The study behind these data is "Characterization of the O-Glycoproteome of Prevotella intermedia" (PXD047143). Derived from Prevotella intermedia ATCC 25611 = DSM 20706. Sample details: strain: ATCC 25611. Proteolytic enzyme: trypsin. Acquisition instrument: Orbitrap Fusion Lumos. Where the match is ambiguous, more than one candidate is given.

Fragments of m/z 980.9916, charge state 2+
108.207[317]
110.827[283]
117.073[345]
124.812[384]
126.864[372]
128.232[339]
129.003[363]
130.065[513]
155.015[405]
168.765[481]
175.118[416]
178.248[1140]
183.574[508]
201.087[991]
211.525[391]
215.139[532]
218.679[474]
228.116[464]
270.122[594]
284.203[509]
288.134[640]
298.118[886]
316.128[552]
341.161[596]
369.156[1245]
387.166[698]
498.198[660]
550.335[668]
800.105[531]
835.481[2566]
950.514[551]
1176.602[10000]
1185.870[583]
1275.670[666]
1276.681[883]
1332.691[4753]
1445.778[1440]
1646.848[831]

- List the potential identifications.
  EWAEIGVPEDWVYVLR
How sure: 99%
Runners-up: -

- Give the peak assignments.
  175.118 (y1); 550.335 (y4); 835.481 (y6); 950.514 (y7); 1176.602 (y9); 1275.670 (y10); 1332.691 (y11); 1445.778 (y12); 316.128 (b2); 387.166 (b3); 298.118 (b2-H2O); 369.156 (b3-H2O); 498.198 (b4-H2O); 288.134 (a2); 201.087 (internal AE); 1276.681 (y10 iso1)

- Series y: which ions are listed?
  y1, y4, y6, y7, y9, y10, y11 and y12.

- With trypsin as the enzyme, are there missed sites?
  No missed sites.

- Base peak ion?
  Peak m/z 1176.602 -> y9: the last 9 residues (PEDWVYVLR), charge 1+.

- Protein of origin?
  Lysine--tRNA ligase (lysS, A0A2D3L5L2), residues 512 to 527.